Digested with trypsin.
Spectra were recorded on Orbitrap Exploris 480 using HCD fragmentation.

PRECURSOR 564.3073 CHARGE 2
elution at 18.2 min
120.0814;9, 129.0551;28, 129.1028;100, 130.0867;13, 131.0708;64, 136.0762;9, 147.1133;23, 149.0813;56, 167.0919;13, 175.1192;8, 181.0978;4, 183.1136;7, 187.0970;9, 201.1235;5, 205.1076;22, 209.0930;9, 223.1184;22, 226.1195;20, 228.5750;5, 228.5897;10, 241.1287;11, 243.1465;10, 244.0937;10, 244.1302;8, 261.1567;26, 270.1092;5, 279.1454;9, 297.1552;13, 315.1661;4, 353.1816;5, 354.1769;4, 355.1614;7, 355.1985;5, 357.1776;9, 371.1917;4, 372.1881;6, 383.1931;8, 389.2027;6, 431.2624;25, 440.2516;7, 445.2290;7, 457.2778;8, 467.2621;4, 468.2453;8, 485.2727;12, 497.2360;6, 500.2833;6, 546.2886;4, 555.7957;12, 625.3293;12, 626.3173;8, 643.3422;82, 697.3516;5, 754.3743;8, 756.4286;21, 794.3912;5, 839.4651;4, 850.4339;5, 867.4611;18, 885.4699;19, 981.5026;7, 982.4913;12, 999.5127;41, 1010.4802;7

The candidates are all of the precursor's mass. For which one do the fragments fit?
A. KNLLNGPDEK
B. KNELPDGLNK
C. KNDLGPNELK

It is B, KNELPDGLNK. Count of matched b and y ions: 5 for A, 15 for B and 6 for C.

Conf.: 0.99
What each peak is:
| m/z | ion |
|---|---|
| 147.1133 | y(1) |
| 261.1567 | y(2) |
| 431.2624 | y(4) |
| 546.2886 | y(5) |
| 643.3422 | y(6) |
| 756.4286 | y(7) |
| 885.4699 | y(8) |
| 999.5127 | y(9) |
| 243.1465 | b(2) |
| 372.1881 | b(3) |
| 485.2727 | b(4) |
| 697.3516 | b(6) |
| 754.3743 | b(7) |
| 867.4611 | b(8) |
| 981.5026 | b(9) |
| 129.1028 | y(1)-H2O |
| 130.0867 | y(1)-NH3 |
| 244.1302 | y(2)-NH3 |
| 625.3293 | y(6)-H2O |
| 626.3173 | y(6)-NH3 |
| 982.4913 | y(9)-NH3 |
| 226.1195 | b(2)-NH3 |
| 354.1769 | b(3)-H2O |
| 355.1614 | b(3)-NH3 |
| 467.2621 | b(4)-H2O |
| 468.2453 | b(4)-NH3 |
| 850.4339 | b(8)-NH3 |
| 457.2778 | a(4) |
| 839.4651 | a(8) |
| 555.7957 | parent-NH3++ |
| 244.0937 | internal NE |
| 270.1092 | internal PDG |
| 357.1776 | internal NEL |
| 383.1931 | internal LPDG |
| 497.2360 | internal PDGLN |